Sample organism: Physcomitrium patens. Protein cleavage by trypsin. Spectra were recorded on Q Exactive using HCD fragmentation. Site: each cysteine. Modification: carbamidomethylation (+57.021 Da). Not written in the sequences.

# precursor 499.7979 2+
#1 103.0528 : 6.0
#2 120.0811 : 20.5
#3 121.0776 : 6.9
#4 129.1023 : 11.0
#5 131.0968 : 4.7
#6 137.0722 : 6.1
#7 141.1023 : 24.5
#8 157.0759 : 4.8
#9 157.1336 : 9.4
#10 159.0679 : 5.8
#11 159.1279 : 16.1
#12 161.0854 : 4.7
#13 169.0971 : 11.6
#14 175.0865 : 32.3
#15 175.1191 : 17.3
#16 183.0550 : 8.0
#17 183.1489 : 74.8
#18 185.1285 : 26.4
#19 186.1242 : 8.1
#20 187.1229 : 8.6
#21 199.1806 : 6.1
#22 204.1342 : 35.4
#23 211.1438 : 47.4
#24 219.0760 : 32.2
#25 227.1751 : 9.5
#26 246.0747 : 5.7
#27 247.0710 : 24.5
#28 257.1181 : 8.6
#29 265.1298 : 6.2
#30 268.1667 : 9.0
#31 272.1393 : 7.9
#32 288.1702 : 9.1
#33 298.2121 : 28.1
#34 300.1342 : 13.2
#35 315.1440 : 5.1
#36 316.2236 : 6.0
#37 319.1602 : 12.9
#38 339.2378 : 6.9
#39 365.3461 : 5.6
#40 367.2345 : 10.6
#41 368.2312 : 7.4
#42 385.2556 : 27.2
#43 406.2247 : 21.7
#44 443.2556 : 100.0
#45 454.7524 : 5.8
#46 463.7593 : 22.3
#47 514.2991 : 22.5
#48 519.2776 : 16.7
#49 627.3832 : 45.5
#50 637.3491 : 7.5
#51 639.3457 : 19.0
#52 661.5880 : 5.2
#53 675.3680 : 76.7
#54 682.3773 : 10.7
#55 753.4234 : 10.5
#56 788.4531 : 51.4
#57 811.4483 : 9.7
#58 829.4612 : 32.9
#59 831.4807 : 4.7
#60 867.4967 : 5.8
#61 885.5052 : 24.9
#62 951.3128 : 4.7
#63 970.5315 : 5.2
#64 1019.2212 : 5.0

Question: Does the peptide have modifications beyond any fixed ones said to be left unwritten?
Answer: Modifications to report: none.

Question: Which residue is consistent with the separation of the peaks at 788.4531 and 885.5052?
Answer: That is a gap of 97.0521, so it matches proline (P) (residue mass 97.0528).

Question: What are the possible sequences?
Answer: IPLGVSLDGK
Confidence: very strong, 99%

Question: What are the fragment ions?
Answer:
- y1-H2O, 129.1023
- a2, 183.1489
- y2-H2O, 186.1242
- y2, 204.1342
- b2, 211.1438
- internal PLG, 268.1667
- y3, 319.1602
- internal PLGV, 367.2345
- y9++, 443.2556
- y5, 519.2776
- y7, 675.3680
- y8, 788.4531
- y9-H2O, 867.4967
- y9, 885.5052

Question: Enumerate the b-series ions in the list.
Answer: b2.

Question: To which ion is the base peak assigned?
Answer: The signal at m/z 443.2556 is annotated y9++: the last 9 residues (PLGVSLDGK), charge 2+.

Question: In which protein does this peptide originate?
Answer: glutamine synthetase (LOC112273274, A0A2K1IW52), residues 389 to 398.